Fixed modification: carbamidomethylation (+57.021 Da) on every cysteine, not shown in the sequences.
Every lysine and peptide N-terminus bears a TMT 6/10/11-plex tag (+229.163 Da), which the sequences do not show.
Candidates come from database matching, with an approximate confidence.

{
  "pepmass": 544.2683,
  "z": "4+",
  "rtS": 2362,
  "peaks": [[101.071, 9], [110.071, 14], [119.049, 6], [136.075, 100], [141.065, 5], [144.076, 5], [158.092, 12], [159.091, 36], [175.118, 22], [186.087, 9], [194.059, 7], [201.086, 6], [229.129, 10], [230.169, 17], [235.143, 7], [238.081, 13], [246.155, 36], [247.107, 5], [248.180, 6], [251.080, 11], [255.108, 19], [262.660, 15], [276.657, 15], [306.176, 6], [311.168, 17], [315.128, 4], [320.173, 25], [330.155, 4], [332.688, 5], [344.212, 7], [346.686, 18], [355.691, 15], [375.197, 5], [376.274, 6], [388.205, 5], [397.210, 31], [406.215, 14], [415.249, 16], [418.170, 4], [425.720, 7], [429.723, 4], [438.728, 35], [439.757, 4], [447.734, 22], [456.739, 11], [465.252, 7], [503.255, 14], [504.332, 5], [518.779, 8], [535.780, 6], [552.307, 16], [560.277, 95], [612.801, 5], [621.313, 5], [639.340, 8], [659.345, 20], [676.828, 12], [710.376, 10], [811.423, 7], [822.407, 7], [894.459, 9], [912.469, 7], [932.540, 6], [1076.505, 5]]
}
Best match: NAHSATTWS[Dehydrated]GQYVGGAEAR (confidence 80%)
Measured neutral mass: 2173.044 Da
Fragment matches: 175.118 is y1; 246.155 is y2; 375.197 is y3; 503.255 is y5; 560.277 is y6; 659.345 is y7; 822.407 is y8; 1076.505 is y11; 344.212 is b1; 415.249 is b2; 552.307 is b3; 276.657 is b3 2+; 639.340 is b4; 320.173 is b4 2+; 710.376 is b5; 355.691 is b5 2+; 811.423 is b6; 406.215 is b6 2+; 912.469 is b7; 456.739 is b7 2+; 612.801 is b10 2+; 676.828 is b11 2+; 158.092 is y1-NH3; 229.129 is y2-NH3; 311.168 is b4-H2O 2+; 346.686 is b5-H2O 2+; 397.210 is b6-H2O 2+; 894.459 is b7-H2O; 447.734 is b7-H2O 2+; 186.087 is internal GQ; 201.086 is internal AE; 255.108 is internal S[Dehydrated]GQ; 315.128 is internal GGAE; 418.170 is internal S[Dehydrated]GQY; 101.071 is immonium Q; 110.071 is immonium H; 136.075 is immonium Y; 159.091 is immonium W; 230.169 is cleaved tag

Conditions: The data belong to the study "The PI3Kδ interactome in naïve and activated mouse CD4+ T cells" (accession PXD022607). The sample was prepared from Mus musculus. The sample: material: CD4+ T cell blasts; extract: streptavidin affinity purification; mixed: p110δ-AviTag vs control pull-down, unstimulated vs TCR-stimulated. Digestion was done with trypsin. Setup: Q Exactive Plus, HCD.